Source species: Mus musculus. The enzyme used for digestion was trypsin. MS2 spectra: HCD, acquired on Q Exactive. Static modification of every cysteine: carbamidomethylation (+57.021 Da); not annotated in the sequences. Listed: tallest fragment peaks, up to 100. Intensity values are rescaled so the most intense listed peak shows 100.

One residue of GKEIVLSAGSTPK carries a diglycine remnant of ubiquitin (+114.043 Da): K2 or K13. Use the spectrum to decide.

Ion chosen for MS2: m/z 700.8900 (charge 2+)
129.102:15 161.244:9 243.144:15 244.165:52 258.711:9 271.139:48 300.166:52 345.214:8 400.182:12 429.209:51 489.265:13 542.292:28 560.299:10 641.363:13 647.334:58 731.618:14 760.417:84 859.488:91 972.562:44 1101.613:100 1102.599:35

With the modification on K2 there is a fit to y8 at 760.417, y9 at 859.488 and y11 at 1101.613; with it on K13 there is not. The modification is placed on K2, which gives GK(+114.04)EIVLSAGSTPK.

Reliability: 99%
Annotated peaks: 129.102 is y1-H2O; 244.165 is y2; 300.166 is b2; 345.214 is y3; 429.209 is b3; 489.265 is y5; 542.292 is b4; 560.299 is y6; 641.363 is b5; 647.334 is y7; 760.417 is y8; 859.488 is y9; 972.562 is y10; 1101.613 is y11